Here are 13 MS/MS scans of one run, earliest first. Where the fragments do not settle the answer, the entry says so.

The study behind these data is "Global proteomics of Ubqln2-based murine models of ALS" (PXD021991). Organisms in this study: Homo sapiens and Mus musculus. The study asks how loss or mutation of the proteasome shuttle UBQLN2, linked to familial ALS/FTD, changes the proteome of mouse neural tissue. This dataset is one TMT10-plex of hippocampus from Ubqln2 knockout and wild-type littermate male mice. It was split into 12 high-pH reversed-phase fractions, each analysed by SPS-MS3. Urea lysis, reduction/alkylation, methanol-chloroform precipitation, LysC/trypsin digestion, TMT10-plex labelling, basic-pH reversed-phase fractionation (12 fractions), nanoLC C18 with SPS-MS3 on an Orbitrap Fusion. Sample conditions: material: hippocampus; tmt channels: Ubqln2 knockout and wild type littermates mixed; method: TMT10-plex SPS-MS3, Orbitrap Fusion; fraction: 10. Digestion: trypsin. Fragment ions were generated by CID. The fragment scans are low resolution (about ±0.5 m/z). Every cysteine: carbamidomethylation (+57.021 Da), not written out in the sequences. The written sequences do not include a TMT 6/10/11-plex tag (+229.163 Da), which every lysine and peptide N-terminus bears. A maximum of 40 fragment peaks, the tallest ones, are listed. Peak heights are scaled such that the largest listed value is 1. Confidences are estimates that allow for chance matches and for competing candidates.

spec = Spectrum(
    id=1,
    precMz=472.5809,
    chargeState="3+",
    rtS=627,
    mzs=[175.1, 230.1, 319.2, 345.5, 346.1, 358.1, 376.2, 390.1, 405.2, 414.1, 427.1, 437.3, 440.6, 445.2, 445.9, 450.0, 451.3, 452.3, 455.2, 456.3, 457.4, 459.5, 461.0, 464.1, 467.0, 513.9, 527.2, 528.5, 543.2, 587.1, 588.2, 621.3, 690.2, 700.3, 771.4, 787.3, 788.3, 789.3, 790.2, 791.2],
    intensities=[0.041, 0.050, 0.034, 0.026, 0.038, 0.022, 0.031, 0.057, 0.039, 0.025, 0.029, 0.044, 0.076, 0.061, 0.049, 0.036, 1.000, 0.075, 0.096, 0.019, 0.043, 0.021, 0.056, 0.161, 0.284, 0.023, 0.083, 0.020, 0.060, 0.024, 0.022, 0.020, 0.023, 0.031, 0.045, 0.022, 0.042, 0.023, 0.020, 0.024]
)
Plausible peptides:
1. ALEM(+15.99)AQHSQR (0.99)
Precursor mass error: +1.3 ppm
Assignments:
  175.1 y1
  390.1 y3
  527.2 y4
  437.3 y7(2+)
  414.1 b2
  543.2 b3
  690.2 b4
  513.9 b7(2+)
  621.3 b9(2+)
  467.0 prec-18(3+)

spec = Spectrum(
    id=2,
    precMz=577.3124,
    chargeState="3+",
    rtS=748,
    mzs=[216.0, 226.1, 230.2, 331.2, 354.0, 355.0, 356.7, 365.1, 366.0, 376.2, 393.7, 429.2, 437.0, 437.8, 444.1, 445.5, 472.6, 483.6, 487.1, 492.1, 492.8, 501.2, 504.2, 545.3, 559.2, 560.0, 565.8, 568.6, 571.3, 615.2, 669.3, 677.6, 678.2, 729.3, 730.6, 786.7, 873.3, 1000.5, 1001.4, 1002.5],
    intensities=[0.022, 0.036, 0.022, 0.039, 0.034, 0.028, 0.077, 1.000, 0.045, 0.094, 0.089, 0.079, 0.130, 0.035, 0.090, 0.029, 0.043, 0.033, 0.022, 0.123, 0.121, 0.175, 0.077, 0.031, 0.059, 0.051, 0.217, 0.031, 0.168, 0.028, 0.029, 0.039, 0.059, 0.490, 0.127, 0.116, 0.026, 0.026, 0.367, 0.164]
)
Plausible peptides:
1. AQWNQLQQLDTR (0.70)
Assignments:
  504.2 y4
  873.3 y7
  437.0 y7(2+)
  1001.4 y8
  501.2 y8(2+)
  429.2 b2
  729.3 b4
  365.1 b4(2+)
  487.1 y4-17
  571.3 prec-18(3+)
  1002.5 y8 isotope

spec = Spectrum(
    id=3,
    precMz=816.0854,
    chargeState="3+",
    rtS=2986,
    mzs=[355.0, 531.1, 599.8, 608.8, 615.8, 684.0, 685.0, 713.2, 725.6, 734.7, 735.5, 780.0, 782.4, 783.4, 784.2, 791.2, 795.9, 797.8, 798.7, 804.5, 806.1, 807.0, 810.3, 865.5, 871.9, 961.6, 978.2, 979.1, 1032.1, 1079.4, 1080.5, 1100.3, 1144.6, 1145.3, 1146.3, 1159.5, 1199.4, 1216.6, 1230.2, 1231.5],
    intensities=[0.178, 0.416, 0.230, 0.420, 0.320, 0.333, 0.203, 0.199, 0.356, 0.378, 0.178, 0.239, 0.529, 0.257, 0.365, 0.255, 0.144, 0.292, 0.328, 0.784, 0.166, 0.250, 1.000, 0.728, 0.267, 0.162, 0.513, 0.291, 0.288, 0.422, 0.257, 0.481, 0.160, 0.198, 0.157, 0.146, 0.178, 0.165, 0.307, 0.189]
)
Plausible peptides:
1. ENTIQSEQAHTLCSQNK (0.90)
Precursor mass error: +0.8 ppm
Source protein: A-kinase anchor protein 9 (Akap9, Q70FJ1)
Residues: 1431-1447
Organism: Mus musculus
Assignments:
  865.5 y5
  978.2 y6
  1079.4 y7
  1216.6 y8
  608.8 y8(2+)
  1159.5 b8
  615.8 b9(2+)
  684.0 b10(2+)
  734.7 b11(2+)
  791.2 b12(2+)
  1199.4 y8-17
  599.8 y8-18(2+)
  782.4 b12-18(2+)
  810.3 prec-18(3+)
  1080.5 y7 isotope

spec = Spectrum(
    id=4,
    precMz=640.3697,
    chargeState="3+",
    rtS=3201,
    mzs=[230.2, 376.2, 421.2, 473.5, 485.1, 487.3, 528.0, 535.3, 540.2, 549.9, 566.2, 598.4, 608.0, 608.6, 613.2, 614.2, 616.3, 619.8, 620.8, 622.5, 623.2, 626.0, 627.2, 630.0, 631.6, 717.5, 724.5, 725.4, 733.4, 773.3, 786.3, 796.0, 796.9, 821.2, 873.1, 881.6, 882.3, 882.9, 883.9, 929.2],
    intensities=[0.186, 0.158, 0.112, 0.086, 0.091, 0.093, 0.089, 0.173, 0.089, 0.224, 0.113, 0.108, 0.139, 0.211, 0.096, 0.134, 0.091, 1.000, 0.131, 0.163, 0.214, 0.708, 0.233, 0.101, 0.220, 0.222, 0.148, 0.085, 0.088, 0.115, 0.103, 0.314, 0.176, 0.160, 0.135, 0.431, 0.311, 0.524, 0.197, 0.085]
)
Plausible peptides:
1. VGTPTRPCPPPPGK (0.99)
Precursor mass error: +0.4 ppm
Source protein: Epidermal growth factor receptor substrate 15 (Eps15, P42567)
Residues: 777-790
Organism: Mus musculus
Assignments:
  376.2 y1
  627.2 y4
  724.5 y5
  540.2 y8(2+)
  796.0 y13(2+)
  487.3 b3
  421.2 b6(2+)
  549.9 b8(2+)
  598.4 b9(2+)
  566.2 b4-18
  725.4 y5 isotope

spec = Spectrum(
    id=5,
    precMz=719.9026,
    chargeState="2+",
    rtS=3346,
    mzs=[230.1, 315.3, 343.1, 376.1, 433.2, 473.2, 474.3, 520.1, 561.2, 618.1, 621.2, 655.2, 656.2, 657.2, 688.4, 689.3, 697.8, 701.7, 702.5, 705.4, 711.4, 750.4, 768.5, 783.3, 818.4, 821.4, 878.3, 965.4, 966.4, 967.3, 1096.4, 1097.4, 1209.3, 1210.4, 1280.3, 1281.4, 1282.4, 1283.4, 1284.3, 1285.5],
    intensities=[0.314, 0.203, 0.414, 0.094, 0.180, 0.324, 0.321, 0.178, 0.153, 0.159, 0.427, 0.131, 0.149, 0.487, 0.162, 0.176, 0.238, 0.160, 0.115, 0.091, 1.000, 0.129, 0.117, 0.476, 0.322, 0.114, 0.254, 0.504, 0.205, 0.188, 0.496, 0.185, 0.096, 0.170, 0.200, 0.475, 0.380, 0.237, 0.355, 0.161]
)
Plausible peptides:
1. LMSGAETSGK (0.99)
Precursor mass error: +0.2 ppm
Source protein: Activating signal cointegrator 1 (Trip4, Q9QXN3)
Residues: 230-239
Organism: Mus musculus
Assignments:
  376.1 y1
  433.2 y2
  520.1 y3
  621.2 y4
  750.4 y5
  821.4 y6
  878.3 y7
  965.4 y8
  1096.4 y9
  343.1 b1
  561.2 b3
  618.1 b4
  689.3 b5
  818.4 b6
  966.4 y8 isotope
  1097.4 y9 isotope

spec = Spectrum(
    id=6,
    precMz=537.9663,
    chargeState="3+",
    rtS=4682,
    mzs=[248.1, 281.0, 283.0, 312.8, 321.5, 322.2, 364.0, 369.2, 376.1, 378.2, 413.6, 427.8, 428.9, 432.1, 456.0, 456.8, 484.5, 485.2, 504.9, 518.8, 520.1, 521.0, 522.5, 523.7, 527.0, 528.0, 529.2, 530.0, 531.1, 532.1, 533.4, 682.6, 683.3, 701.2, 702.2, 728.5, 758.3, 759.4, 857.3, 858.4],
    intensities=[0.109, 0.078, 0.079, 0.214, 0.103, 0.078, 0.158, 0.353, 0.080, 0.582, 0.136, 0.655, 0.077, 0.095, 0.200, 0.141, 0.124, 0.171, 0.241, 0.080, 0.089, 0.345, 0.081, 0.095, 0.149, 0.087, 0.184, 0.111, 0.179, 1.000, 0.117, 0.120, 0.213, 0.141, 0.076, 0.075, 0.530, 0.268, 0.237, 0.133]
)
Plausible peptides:
1. MGHSLVGGIVQER (0.99)
Precursor mass error: +0.3 ppm
Assignments:
  432.1 y3
  531.1 y4
  701.2 y6
  758.3 y7
  857.3 y8
  529.2 y10(2+)
  321.5 b4(2+)
  378.2 b5(2+)
  427.8 b6(2+)
  456.0 b7(2+)
  484.5 b8(2+)
  532.1 prec-18(3+)
  702.2 y6 isotope
  759.4 y7 isotope
  858.4 y8 isotope

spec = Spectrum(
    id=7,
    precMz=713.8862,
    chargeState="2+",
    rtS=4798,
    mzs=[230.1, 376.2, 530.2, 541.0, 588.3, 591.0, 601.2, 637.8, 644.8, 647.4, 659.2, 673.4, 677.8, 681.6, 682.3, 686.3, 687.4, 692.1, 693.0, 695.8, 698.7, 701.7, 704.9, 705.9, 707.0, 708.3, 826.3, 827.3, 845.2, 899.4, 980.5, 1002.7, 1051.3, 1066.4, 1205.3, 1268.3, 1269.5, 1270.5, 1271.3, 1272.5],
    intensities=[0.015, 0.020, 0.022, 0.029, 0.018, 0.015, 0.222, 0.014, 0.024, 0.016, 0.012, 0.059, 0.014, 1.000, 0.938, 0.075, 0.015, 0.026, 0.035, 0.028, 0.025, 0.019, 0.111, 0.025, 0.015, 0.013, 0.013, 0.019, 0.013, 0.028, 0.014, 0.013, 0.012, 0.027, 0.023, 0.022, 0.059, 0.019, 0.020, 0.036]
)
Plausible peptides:
1. MNLMNM(+15.99)AK (0.55)
2. MNLM(+15.99)NMAK (0.35)
The peaks do not settle the modification site.
Assignments for the first candidate:
  376.2 y1
  1066.4 y7
  980.5 b6
  704.9 prec-18(2+)

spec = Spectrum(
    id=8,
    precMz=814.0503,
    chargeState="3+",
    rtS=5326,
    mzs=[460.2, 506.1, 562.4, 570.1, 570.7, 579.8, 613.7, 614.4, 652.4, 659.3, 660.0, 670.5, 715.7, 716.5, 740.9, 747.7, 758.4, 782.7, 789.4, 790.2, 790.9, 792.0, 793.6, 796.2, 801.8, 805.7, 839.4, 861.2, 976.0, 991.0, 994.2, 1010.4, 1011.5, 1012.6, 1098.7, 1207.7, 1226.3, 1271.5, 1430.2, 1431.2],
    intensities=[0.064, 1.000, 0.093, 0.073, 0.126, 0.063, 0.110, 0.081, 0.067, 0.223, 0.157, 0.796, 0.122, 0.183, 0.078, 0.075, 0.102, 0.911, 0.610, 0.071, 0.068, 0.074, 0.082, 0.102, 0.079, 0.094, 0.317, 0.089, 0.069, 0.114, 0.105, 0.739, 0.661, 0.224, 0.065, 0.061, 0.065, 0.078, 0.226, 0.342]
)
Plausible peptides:
1. TASDTDSSYCIPPPAGMTPSR (0.90)
Precursor mass error: +1.7 ppm
Source protein: GRB2-associated-binding protein 1 (Gab1, Q9QYY0)
Residues: 365-385
Organism: Mus musculus
Assignments:
  460.2 y4
  1010.4 y10
  506.1 y10(2+)
  562.4 y11(2+)
  994.2 b8
  659.3 b10(2+)
  1430.2 b11
  715.7 b11(2+)
  861.2 b14(2+)
  991.0 b17(2+)
  758.4 y14-18(2+)
  801.8 y15-18(2+)

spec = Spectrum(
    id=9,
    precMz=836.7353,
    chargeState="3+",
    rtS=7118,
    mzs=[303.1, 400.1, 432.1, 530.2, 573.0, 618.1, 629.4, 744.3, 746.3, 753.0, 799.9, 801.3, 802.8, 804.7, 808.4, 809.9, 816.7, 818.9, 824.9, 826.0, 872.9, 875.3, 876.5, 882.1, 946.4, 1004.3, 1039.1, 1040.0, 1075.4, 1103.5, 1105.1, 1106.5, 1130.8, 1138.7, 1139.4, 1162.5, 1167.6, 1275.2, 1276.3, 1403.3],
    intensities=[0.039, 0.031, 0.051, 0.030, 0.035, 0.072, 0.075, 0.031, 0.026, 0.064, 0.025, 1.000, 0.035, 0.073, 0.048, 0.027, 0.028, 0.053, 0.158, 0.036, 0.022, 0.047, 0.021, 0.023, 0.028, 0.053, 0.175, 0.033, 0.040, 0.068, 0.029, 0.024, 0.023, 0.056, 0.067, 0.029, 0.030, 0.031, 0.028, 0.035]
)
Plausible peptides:
1. GLPSSASDMSLQTEEQWEAGR (0.90)
Precursor mass error: +1.6 ppm
Source protein: Protein bassoon (Bsn, O88737)
Residues: 2538-2558
Organism: Mus musculus
Assignments:
  303.1 y3
  432.1 y4
  618.1 y5
  746.3 y6
  875.3 y7
  1004.3 y8
  400.1 b2
  1075.4 b9
  1162.5 b10
  753.0 b13(2+)
  1039.1 b17(2+)
  1103.5 b18(2+)
  1167.6 b20(2+)
  629.4 b11-18(2+)
  808.4 b14-18(2+)
  872.9 b15-18(2+)
  801.3 a7
  876.5 y7 isotope

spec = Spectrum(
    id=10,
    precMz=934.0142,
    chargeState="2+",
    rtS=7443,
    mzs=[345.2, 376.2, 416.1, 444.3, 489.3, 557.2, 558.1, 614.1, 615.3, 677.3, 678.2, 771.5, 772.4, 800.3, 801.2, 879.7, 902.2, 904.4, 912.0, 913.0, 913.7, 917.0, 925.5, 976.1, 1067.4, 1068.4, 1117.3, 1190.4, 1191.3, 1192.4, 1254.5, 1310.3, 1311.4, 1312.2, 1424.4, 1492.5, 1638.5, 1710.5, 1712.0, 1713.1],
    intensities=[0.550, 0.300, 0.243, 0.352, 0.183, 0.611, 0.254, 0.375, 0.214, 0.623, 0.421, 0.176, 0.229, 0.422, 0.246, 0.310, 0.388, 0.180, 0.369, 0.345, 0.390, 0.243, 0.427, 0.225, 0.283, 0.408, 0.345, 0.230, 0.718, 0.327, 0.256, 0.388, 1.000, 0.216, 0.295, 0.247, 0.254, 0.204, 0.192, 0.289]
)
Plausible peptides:
1. DVIGWTSSDTSLK (0.99)
Precursor mass error: -0.1 ppm
Source protein: Signal-induced proliferation-associated 1-like protein 1 (Sipa1l1, Q8C0T5)
Residues: 903-915
Organism: Mus musculus
Assignments:
  376.2 y1
  489.3 y2
  677.3 y4
  879.7 y6
  1067.4 y8
  1310.3 y10
  345.2 b1
  444.3 b2
  557.2 b3
  614.1 b4
  800.3 b5
  1190.4 b9
  416.1 a2
  772.4 a5
  558.1 b3 isotope
  801.2 b5 isotope

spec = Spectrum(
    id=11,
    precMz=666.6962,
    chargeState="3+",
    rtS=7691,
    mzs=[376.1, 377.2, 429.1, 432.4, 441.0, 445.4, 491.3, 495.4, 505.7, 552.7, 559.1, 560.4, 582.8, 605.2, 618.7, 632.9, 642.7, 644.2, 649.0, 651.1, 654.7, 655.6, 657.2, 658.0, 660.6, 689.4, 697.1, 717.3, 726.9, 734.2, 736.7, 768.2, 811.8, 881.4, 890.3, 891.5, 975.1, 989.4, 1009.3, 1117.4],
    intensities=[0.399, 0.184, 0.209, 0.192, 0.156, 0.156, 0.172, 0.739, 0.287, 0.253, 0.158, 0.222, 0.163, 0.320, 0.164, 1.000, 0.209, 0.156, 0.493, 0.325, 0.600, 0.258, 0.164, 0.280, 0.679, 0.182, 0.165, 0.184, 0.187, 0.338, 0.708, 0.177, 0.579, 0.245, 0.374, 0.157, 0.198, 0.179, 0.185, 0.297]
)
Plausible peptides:
1. SFGQLQVQFENDK (0.99)
Precursor mass error: +2.2 ppm
Source protein: Family with sequence similarity 184, member A (Fam184a, E9PW83)
Residues: 174-186
Organism: Mus musculus
Assignments:
  376.1 y1
  491.3 y2
  605.2 y3
  734.2 y4
  881.4 y5
  1009.3 y6
  618.7 y8(2+)
  768.2 y11(2+)
  649.0 b4
  890.3 b6
  445.4 b6(2+)
  989.4 b7
  495.4 b7(2+)
  1117.4 b8
  559.1 b8(2+)
  632.9 b9(2+)
  697.1 b10(2+)
  811.8 b12(2+)
  717.3 y4-17
  660.6 prec-18(3+)

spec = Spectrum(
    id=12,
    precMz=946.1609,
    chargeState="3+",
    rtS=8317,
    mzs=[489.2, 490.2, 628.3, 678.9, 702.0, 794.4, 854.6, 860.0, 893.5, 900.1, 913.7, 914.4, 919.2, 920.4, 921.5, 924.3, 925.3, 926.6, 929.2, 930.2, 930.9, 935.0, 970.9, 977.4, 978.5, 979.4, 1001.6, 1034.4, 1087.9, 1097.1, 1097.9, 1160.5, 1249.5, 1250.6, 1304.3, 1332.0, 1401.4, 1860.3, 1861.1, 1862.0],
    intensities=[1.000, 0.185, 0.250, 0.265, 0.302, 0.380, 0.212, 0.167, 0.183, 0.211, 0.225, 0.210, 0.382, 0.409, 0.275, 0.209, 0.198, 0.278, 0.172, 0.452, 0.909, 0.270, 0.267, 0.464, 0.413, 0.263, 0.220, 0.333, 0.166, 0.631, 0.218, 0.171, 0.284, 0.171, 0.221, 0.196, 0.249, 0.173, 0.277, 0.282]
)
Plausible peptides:
1. YTQPSLPSQAVWSQGPPPPPPYGR (0.60)
Assignments:
  977.4 y9
  489.2 y9(2+)
  1034.4 y10
  1249.5 y12
  919.2 b6
  794.4 b12(2+)
  930.9 b15(2+)
  1332.0 b23(2+)
  1250.6 y12 isotope

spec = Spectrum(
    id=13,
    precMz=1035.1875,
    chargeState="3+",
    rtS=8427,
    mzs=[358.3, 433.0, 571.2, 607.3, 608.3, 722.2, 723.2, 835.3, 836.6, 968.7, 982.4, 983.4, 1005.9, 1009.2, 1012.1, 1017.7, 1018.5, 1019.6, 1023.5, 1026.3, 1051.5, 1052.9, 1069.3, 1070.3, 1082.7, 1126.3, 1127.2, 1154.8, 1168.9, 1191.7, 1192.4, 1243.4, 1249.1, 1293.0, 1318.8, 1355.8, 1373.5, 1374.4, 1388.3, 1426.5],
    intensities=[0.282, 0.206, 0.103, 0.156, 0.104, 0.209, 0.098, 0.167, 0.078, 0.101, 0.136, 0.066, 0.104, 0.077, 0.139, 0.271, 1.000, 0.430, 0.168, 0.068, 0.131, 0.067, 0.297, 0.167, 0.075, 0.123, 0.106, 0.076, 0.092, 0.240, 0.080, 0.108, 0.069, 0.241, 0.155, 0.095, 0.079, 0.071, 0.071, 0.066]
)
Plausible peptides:
1. QPPSPQGSPEDDTLEQVSFLDSSGK (0.90)
Precursor mass error: +0.2 ppm
Assignments:
  433.0 y2
  607.3 y4
  722.2 y5
  835.3 y6
  982.4 y7
  1069.3 y8
  1373.5 y24(2+)
  968.7 b16(2+)
  1018.5 b17(2+)
  1191.7 b20(2+)
  1249.1 b21(2+)
  1293.0 b22(2+)
  1051.5 y8-18
  723.2 y5 isotope
  983.4 y7 isotope
  1070.3 y8 isotope